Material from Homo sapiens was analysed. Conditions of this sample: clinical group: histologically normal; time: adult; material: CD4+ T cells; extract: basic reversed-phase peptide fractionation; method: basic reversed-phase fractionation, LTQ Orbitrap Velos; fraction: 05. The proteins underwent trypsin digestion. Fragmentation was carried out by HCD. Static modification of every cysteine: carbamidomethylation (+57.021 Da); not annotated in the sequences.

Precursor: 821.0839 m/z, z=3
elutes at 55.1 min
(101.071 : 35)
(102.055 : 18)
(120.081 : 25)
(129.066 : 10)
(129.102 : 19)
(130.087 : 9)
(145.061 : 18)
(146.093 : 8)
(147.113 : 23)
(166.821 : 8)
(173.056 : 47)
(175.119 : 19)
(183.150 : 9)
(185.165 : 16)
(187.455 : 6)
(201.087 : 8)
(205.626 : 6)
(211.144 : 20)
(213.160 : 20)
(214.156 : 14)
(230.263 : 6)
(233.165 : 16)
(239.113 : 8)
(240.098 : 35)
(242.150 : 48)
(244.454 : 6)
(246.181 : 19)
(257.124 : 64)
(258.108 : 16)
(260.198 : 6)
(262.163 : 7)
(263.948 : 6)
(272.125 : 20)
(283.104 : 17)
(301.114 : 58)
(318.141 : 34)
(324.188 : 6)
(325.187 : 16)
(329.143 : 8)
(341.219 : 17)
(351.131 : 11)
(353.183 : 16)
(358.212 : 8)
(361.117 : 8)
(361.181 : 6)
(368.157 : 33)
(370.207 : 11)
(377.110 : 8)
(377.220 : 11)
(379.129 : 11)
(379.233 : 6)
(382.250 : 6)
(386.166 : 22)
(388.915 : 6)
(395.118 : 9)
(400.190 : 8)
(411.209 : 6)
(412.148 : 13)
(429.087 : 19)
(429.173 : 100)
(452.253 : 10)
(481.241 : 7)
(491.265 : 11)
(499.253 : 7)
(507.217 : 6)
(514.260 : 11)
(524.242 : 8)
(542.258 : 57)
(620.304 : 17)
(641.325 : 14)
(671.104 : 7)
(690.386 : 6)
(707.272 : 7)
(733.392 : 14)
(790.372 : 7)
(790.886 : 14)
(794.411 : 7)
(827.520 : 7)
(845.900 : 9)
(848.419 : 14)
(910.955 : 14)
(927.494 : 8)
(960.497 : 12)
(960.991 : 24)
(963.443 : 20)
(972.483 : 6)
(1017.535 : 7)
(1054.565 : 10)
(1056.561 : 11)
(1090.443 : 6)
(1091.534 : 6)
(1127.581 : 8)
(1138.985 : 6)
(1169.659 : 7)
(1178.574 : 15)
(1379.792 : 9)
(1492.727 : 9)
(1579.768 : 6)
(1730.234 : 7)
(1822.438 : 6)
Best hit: [+43.0058]-EQQIVIQSSGGLSKDDIENMVK
Est. probability: 0.99
Lower-ranked matches: none close
Mods: carbamylation on the N-terminus; Chemical formula: C102H173N29O39S; Mass error: +5.4 ppm; Matched intensity: 45%; Bonds covered: 17 of 21; Organism: Homo sapiens; Measured neutral mass: 2460.230 Da; Order not shown by the fragments: I6-Q7, S9-L12
Explained peaks: 101.071 imm(Q) | 102.055 imm(E) | 129.102 y1-H2O | 130.087 y1-NH3 | 145.061 a1 | 147.113 y1 | 173.056 b1 | 246.181 y2 | 283.104 b2-H2O | 301.114 b2 | 341.219 internal QIV | 370.207 internal QQI | 377.220 y3 | 412.148 b3-NH3 | 429.173 b3 | 491.265 y4 | 514.260 a4 | 524.242 b4-H2O | 542.258 b4 | 620.304 y5 | 641.325 b5 | 733.392 y6 | 845.900 y16-NH3^2 | 848.419 y7 | 910.955 y17^2 | 960.497 y18^2 | 960.991 y18^2+i | 963.443 y8 | 1091.534 y9 | 1178.574 y10 | 1492.727 y14 | 1579.768 y15